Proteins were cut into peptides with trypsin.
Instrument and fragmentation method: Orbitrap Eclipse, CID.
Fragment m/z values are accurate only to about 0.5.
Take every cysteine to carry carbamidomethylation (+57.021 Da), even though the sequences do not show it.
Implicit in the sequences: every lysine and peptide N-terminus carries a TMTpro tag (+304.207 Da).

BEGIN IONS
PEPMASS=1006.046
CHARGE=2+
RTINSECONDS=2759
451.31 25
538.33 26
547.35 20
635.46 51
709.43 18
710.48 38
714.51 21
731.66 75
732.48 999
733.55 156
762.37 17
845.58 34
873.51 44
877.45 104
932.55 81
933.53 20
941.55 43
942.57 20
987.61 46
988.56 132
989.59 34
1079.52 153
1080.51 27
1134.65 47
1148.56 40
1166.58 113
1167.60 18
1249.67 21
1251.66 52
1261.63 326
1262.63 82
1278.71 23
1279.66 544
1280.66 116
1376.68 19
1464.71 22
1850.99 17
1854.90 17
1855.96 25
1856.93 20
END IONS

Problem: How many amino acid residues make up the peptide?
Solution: Residue count: 13.

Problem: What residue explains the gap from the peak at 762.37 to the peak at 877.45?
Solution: Taking the difference yields 115.08, in agreement with aspartate (D), residue mass 115.03.

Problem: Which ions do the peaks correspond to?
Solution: 451.31 y1, 538.33 y2, 547.35 b2, 635.46 y3, 714.51 y4-H2O, 732.48 y4, 733.55 y4 isotope, 762.37 b4, 845.58 y5, 877.45 b5, 932.55 y6, 933.53 y6 isotope, 1079.52 b7, 1080.51 b7 isotope, 1134.65 y8, 1148.56 b8-H2O, 1166.58 b8, 1167.60 b8 isotope, 1249.67 y9, 1251.66 a9, 1261.63 b9-H2O, 1279.66 b9, 1280.66 b9 isotope, 1376.68 b10, 1464.71 y11

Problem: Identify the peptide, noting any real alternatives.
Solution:
#1 LESQDSDSIPPSK 0.99

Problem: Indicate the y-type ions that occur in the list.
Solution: y1, y2, y3, y4, y5, y6, y8, y9 and y11.

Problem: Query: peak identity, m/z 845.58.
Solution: m/z 845.58 is identified as y5, representing the last 5 residues (IPPSK), charge 1+.

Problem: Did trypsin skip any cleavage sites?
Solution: Missed sites: 0.